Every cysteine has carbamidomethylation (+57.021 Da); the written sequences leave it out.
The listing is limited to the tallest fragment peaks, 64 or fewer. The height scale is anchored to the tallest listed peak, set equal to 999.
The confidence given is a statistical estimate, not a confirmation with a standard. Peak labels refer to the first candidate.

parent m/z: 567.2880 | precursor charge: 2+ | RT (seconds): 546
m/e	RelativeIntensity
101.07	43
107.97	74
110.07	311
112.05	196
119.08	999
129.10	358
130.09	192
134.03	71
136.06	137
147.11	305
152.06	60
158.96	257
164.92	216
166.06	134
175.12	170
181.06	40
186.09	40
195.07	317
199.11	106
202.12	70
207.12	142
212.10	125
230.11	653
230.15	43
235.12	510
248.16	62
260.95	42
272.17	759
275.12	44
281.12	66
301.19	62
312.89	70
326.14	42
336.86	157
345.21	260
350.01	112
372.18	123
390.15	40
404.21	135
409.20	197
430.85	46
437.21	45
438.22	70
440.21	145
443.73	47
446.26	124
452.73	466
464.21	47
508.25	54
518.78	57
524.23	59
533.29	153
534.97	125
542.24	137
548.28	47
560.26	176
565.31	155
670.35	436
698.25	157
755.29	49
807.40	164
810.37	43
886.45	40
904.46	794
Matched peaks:
147.11 → y1 +K
248.16 → y2 +T
345.21 → y3 +P
446.26 → y4 +T
533.29 → y5 +S
670.35 → y6 +H
807.40 → y7 +H
404.21 → y7^2
904.46 → y8 +P
452.73 → y8^2
230.11 → b2 +TQ
129.10 → y1-H2O
130.09 → y1-NH3
230.15 → y2-H2O
886.45 → y8-H2O
443.73 → y8-H2O^2
508.25 → y9-NH3^2
212.10 → b2-H2O
202.12 → a2
372.18 → PHH internal
560.26 → PHHST internal
101.07 → imm(Q)
110.07 → imm(H)
Likeliest peptide: TQPHHSTPTK
Est. probability: 0.99
Mods: none
Molecular formula: C48H76N16O16
Intensity explained: 45%
Bond coverage: 8 of 9
Protein match: General transcription factor 3C polypeptide 1 (GTF3C1, Q12789)

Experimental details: Sample species: Homo sapiens. Recorded for this sample: run type: fraction series; strain: MHCC97H; material: cells; health: hepatocellular carcinoma; method: Q Exactive, data-dependent LC-MS/MS. Fragmentation method: HCD.